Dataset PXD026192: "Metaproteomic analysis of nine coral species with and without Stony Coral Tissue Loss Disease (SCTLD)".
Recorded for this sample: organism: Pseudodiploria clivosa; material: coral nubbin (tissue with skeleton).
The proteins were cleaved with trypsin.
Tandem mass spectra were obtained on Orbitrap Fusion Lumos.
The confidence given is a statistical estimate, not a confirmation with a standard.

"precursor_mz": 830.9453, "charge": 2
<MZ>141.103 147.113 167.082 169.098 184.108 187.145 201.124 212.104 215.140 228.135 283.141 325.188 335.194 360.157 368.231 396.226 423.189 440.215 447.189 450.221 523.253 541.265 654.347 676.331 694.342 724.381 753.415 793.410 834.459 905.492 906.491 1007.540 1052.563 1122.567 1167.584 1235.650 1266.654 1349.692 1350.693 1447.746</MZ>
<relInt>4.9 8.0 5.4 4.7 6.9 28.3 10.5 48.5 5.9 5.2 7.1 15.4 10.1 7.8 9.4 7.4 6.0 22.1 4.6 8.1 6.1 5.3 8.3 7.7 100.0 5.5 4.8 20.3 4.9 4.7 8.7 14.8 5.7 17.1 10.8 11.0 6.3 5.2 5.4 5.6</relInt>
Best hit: TIPNLDTLVPFDSTK
ID confidence: firm
Elemental formula: C75H121N17O25 | Monoisotopic mass: 1659.8720 Da | Explained intensity: 77% | Bonds covered: 11 of 14 | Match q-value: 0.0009 | Precursor neutral mass: 1659.876 Da | Order taken from the database: T1-I2, P10-F11, S13-T14
Annotated peaks:
147.113,y1
184.108,int PN-CO
187.145,a2
212.104,int PN
215.140,b2
228.135,int NL
325.188,int IPN
335.194,y3
360.157,int PFD
440.215,int PNLD
447.189,int PFDS
450.221,y4
541.265,int PNLDT
654.347,b6
676.331,y6-H2O
694.342,y6
793.410,y7
906.491,y8
1007.540,y9
1122.567,y10
1235.650,y11
1349.692,y12
1350.693,y12 13C